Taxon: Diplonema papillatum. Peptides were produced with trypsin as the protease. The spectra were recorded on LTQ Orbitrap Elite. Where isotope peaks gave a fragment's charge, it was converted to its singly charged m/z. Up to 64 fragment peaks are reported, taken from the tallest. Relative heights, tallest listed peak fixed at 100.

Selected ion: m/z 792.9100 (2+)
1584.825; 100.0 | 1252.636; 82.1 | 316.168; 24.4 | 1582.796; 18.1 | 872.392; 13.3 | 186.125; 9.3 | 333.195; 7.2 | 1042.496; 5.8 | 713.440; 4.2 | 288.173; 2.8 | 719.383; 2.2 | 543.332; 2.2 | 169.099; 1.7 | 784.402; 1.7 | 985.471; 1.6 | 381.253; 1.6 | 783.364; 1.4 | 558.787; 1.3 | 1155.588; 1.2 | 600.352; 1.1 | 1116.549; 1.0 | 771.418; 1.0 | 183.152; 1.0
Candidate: FK(+57.02)PIGLPNNEENR
Confidence: 40%
Lower-ranked matches: other - 60%
Measured neutral mass: 1583.805 Da
Fragment annotation:
mz,ion
316.168,b2-17
333.195,b2
381.253,int. PIGL
543.332,b4
600.352,b5
713.440,b6
719.383,y12^2+
784.402,p-17^2+
872.392,y7
985.471,y8
1042.496,y9
1155.588,y10
1252.636,y11
1584.825,p